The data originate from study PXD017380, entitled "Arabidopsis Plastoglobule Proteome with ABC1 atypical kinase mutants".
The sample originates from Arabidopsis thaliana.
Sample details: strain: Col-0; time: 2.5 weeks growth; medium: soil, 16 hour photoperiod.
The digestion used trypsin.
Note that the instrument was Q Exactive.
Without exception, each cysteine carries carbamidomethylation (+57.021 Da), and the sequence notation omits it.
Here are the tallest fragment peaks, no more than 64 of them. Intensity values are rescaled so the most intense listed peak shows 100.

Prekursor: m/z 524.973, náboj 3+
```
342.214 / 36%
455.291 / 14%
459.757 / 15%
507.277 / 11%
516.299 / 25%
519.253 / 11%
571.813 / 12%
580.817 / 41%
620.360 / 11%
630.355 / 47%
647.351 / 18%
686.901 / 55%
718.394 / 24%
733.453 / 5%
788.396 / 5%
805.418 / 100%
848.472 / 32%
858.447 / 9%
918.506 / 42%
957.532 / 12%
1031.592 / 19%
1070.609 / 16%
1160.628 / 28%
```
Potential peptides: {"SLLVELISAKTDQR": 0.99}
Modified residues: none; Formula: C68H121N19O23; Calculated mass: 1571.8883 Da; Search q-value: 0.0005; Neutral mass: 1571.897 Da
Explained peaks:
int. LLVE: 455.291
y8++: 459.757
y9++: 516.299
y4: 519.253
y10-H2O++: 571.813
y10++: 580.817
y11++: 630.355
y5: 647.351
y12++: 686.901
y6: 718.394
y7-NH3: 788.396
y7: 805.418
y8: 918.506
y9: 1031.592
y10: 1160.628